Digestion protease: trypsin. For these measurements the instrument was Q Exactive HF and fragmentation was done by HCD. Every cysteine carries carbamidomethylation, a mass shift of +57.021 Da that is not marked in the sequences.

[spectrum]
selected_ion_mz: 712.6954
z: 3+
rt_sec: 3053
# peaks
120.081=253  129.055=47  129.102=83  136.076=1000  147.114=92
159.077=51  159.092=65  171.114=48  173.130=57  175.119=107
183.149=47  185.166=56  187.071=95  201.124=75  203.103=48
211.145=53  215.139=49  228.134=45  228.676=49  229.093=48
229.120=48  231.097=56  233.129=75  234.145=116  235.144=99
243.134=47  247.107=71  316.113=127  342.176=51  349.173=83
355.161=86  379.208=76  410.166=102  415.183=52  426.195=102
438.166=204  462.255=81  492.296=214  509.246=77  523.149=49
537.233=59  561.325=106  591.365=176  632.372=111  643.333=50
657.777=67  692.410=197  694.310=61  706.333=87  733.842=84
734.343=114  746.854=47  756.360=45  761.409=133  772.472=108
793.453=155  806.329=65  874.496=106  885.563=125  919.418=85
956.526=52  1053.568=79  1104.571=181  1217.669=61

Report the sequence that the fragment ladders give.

Charge 3+ and m/z 712.6954 put the neutral mass of the precursor at 2135.064 Da.

Stepping through the y ions from the C-terminus, beginning from water plus a proton (19.018):
y1 147.114: +128.096 = K
y2 234.145: +87.031 = S
y3 349.173: +115.028 = D
y4 462.255: +113.082 = L/I
y5 561.325: +99.070 = V
y6 632.372: +71.047 = A
y7 761.409: +129.037 = E
y8 874.496: +113.087 = L/I
y10 1104.571: +230.075 = a gap that may be E + T (this step gives no order)
y11 1217.669: +113.098 = L/I
Step from the final y ion to the whole peptide (MH+): 918.40 = residues left unassigned

Reading from the N-terminal end, the b series starts at a proton (1.007):
b 187.071: +186.064 = a gap that may be W, or A + D, or E + G (this step gives no order)
b 316.113: +129.042 = E
b 415.183: +99.070 = V
b 806.329: +391.146 = residues left unassigned
b 919.418: +113.089 = L/I

These steps get as far as {186.064}EV{391.146}LL{230.075}LEAVLDSK, leaving the gaps open. Any L could be I.

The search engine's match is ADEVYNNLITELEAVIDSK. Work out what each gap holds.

186.064: AD, 186.064 by calculation
391.146: YNN, 391.149 by calculation
230.075: TE, 230.090 by calculation
Its calculated mass is 2135.063 Da, and the precursor gives 2135.064.

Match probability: 99%
Annotation:
147.11 y1
234.15 y2
349.17 y3
462.26 y4
561.33 y5
632.37 y6
761.41 y7
874.50 y8
1104.57 y10
1217.67 y11
187.07 b2
316.11 b3
415.18 b4
806.33 b7
919.42 b8
129.10 y1-H2O
159.08 a2
342.18 NNL internal
136.08 immonium Y